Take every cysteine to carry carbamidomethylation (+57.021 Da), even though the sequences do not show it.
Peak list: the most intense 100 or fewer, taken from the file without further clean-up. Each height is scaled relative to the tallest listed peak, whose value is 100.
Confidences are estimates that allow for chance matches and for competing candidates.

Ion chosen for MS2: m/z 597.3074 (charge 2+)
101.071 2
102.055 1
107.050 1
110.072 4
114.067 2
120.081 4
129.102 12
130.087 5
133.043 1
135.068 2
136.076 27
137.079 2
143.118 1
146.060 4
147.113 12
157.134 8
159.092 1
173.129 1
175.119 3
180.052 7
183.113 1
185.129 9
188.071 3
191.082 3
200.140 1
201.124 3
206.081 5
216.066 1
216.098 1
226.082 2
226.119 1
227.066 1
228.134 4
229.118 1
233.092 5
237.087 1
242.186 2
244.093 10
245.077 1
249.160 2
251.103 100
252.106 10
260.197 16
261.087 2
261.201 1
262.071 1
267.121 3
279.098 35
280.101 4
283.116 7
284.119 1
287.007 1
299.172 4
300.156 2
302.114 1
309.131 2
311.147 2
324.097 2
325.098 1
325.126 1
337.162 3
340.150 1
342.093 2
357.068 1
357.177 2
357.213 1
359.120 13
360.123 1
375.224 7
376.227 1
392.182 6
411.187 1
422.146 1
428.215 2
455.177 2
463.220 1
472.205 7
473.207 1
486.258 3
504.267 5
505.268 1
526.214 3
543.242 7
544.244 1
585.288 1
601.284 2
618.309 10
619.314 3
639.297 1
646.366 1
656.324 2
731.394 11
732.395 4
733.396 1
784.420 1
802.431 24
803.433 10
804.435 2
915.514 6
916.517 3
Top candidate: DYIALNEDLK
Chance of being right: 0.65
Other possibilities: DYLALNEDLK (prob. 0.30)
Leucine and isoleucine cannot be told apart here.
Labelled peaks, assuming the first: 251.103: a_2 | 279.098: b_2 | 136.076: immonium Y | 802.431: y_7 | 260.197: y_2 | 359.120: NED internal | 147.113: y_1 | 129.102: y_1-H2O | 731.394: y_6 | 252.106: a_2 M+1 | 618.309: y_5 | 244.093: NE internal | 803.433: y_7 M+1 | 185.129: IA internal | 157.134: IA-CO internal | 375.224: y_3 | 472.205: LNED internal | 392.182: b_3 | 915.514: y_8 | 130.087: y_1-NH3 | 504.267: y_4 | 280.101: b_2 M+1 | 299.172: ALN internal | 228.134: LN internal | 732.395: y_6 M+1 | 619.314: y_5 M+1 | 916.517: y_8 M+1 | 201.124: DL-CO internal | 486.258: y_4-H2O | 137.079: immonium Y M+1 | 226.082: NE-H2O internal | 428.215: ALNE internal | 601.284: y_5-NH3 | 261.087: b_2-H2O | 242.186: y_2-H2O | 804.435: y_7 M+2 | 357.177: LNE internal | 360.123: NED internal M+1 | 357.213: y_3-H2O | 784.420: y_7-H2O | 102.055: immonium E | 245.077: ED internal | 229.118: DL internal | 216.098: NE-CO internal | 505.268: y_4 M+1 | 261.201: y_2 M+1 | 376.227: y_3 M+1 | 473.207: LNED internal M+1 | 463.220: b_4 | 227.066: ED-H2O internal | 733.396: y_6 M+2 | 200.140: LN-CO internal

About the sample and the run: Sample: Rattus norvegicus. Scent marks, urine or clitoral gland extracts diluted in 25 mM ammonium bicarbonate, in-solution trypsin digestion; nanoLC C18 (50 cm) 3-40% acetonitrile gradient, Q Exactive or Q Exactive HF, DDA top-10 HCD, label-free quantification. Sample conditions: method: nanoLC-MS/MS, data-dependent acquisition, label-free. Digestion of the proteins employed trypsin.